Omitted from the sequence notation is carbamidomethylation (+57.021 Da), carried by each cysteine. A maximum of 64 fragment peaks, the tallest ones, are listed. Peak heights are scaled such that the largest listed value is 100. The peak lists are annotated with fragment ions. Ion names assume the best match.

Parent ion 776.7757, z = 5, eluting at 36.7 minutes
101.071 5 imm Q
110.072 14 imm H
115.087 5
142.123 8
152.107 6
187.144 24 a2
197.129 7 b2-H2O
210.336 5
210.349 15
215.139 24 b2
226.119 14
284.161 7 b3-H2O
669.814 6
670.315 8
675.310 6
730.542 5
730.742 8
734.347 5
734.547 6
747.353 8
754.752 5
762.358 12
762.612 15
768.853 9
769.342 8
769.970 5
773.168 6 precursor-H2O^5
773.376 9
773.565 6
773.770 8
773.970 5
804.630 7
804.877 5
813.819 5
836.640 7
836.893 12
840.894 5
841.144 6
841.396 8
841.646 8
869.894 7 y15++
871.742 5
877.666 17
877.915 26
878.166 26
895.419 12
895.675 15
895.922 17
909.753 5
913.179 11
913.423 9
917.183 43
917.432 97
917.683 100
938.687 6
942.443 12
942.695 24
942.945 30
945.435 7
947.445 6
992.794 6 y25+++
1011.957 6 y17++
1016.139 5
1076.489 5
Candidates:
* LTSAFQQQHLNFSQVQHFGSGHQEWNGNFGHRR [0.60]

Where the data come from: Organism: Homo sapiens. Digestion of the proteins employed trypsin. For these spectra the fragmentation method was HCD.